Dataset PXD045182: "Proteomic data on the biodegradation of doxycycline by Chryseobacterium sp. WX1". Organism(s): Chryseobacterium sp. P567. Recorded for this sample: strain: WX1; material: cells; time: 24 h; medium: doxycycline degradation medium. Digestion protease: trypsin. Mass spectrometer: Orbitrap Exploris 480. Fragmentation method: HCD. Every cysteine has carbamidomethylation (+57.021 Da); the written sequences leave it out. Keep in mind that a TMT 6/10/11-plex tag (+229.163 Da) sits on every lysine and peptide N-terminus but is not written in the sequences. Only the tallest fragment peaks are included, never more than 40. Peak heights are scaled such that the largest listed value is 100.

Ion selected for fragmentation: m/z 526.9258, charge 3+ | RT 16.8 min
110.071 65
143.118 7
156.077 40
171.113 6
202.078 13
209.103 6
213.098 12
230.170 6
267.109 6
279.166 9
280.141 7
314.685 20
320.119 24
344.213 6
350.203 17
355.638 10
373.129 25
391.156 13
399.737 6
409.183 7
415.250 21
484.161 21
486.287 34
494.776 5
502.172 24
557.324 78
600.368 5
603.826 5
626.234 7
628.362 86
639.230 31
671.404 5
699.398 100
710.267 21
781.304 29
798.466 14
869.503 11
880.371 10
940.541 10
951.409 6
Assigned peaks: 156.077 [y1]; 213.098 [y2]; 373.129 [y3]; 502.172 [y4]; 639.230 [y5]; 320.119 [y5 2+]; 710.267 [y6]; 355.638 [y6 2+]; 781.304 [y7]; 391.156 [y7 2+]; 880.371 [y8]; 951.409 [y9]; 344.213 [b1]; 415.250 [b2]; 486.287 [b3]; 557.324 [b4]; 628.362 [b5]; 699.398 [b6]; 798.466 [b7]; 869.503 [b8]; 940.541 [b9]; 603.826 [b11 2+]; 484.161 [y4-H2O]; 600.368 [a5]; 671.404 [a6]; 143.118 [internal AV-CO]; 171.113 [internal AV]; 209.103 [internal AH]; 267.109 [internal HE]; 280.141 [internal AAH]; 409.183 [internal AAHE]; 110.071 [imm H]; 230.170 [intact tag]
Putative peptide: NAAAAAVAAHECGH
Match confidence: very strong
Also possible: none in contention
Molecular formula: C62[13C]4H104N21[15N]O21S; Theoretical neutral mass: 1577.7572 Da; Bonds covered: 13 of 13; Peptide ends: one end was not made by the enzyme; Stretches of unproven order: none